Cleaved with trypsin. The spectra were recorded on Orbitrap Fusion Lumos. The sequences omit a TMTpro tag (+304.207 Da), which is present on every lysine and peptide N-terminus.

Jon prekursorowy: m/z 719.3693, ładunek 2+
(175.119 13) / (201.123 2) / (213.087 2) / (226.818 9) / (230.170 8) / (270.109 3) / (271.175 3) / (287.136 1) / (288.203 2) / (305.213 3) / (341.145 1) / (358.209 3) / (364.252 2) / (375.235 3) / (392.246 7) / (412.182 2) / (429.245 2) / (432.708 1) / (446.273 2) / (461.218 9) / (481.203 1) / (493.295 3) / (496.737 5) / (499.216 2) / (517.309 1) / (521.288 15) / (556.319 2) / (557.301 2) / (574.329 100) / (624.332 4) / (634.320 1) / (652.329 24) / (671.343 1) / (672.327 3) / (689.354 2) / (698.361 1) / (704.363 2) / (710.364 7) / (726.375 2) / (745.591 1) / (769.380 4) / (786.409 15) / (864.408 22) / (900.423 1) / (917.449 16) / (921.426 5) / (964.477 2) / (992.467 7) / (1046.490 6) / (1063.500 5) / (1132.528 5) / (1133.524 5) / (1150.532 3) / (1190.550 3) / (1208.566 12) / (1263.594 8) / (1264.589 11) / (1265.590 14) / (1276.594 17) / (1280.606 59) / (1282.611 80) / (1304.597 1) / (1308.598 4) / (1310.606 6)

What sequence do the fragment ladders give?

The neutral mass calculated from the precursor m/z 719.3693 and charge 2+ is 1436.724 Da.

Stepping through the y ions from the C-terminus, beginning from water plus a proton (19.018):
y1 175.119: +156.101 = R
y2 288.203: +113.084 = L/I
y3 375.235: +87.032 = S
y4 446.273: +71.038 = A
y5 517.309: +71.036 = A
y6 574.329: +57.020 = G
y7 689.354: +115.025 = D
y8 786.409: +97.055 = P
y9 917.449: +131.040 = M
y10 1046.490: +129.041 = E
Between the last y ion and the whole peptide (MH+): 391.24 = S with the terminal +304.21

Series: b; read from: N-terminus; start: a proton (1.007):
b1 392.246: +391.239 = S with the terminal +304.21
b2 521.288: +129.042 = E
b3 652.329: +131.041 = M
b5 864.408: +212.079 = tentatively D + P, order unknown
b6 921.426: +57.018 = G
b7 992.467: +71.041 = A
b8 1063.500: +71.033 = A
b9 1150.532: +87.032 = S
Remainder from the last b ion to MH+ minus water: 269.19 = tentatively L/I + R, order unknown

Assigned peptide SEMPDGAASLR, theoretical mass 1436.725 Da. Telling L from I takes more than these masses.

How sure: confident, 99%
Explained peaks: 574.329 y6, 652.329 b3, 864.408 b5, 917.449 y9, 521.288 b2, 786.409 y8, 175.119 y1, 392.246 b1, 992.467 b7, 710.364 parent-18^2, 1046.490 y10, 1133.524 b9-18 M+1, 1063.500 b8, 921.426 b6, 1132.528 b9-18, 624.332 a3, 769.380 y8-17, 271.175 y2-17, 305.213 whole tag, 493.295 a2, 358.209 y3-17, 375.235 y3, 1150.532 b9, 270.109 int(PDG), 672.327 y7-17, 412.182 int(PDGAA), 689.354 y7, 557.301 y6-17, 429.245 y4-17, 201.123 int(SL), 499.216 int(PDGAAS), 364.252 a1, 213.087 int(PD), 964.477 a7, 288.203 y2, 556.319 y6-18, 446.273 y4, 341.145 int(PDGA), 517.309 y5, 287.136 int(GAAS), 900.423 y9-17, 671.343 y7-18, 634.320 b3-18